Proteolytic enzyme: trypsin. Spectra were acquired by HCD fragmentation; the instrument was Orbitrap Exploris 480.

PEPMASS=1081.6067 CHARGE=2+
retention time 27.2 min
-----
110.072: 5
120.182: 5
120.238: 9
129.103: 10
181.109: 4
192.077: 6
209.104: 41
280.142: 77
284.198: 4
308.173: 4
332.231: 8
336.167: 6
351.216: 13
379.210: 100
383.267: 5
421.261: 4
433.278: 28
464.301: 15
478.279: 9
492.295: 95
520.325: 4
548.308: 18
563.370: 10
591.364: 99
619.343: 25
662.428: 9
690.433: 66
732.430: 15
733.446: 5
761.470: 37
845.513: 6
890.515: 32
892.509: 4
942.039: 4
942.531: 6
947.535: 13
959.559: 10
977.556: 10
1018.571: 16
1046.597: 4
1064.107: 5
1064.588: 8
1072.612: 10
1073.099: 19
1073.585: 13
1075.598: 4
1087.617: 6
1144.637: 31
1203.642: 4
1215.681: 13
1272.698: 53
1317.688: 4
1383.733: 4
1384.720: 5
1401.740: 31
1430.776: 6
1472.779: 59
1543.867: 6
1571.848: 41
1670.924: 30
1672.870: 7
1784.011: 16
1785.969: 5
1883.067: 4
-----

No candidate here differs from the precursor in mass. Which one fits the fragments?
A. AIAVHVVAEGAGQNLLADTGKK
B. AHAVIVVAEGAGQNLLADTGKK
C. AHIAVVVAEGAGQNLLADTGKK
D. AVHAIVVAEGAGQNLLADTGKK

AHAVIVVAEGAGQNLLADTGKK, choice B. Matches (b and y ions) = 27 for A, 34 for B, 29 for C and 31 for D.

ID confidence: confident, 99%
Ions assigned:
imm H	110.072
y(1)-H2O	129.103
a(2)	181.109
b(2)	209.104
b(3)	280.142
internal-AVI	284.198
internal-HAV	308.173
y(3)	332.231
a(4)	351.216
b(4)	379.210
internal-AVIV	383.267
internal-HAVI	421.261
y(4)	433.278
a(5)	464.301
b(5)	492.295
y(5)	548.308
a(6)	563.370
b(6)	591.364
y(6)	619.343
b(7)	690.433
y(7)	732.430
b(8)	761.470
y(8)	845.513
b(9)	890.515
y(18)++	892.509
y(19)++	942.039
y(9)-NH3	942.531
b(10)	947.535
y(9)	959.559
y(20)++	977.556
b(11)	1018.571
parent-NH3++	1073.099
b(12)	1075.598
y(10)	1087.617
y(11)	1144.637
y(12)	1215.681
y(13)	1272.698
b(14)	1317.688
y(14)-H2O	1383.733
y(14)-NH3	1384.720
y(14)	1401.740
b(15)	1430.776
y(15)	1472.779
b(16)	1543.867
y(16)	1571.848
y(17)	1670.924
y(18)	1784.011
y(19)	1883.067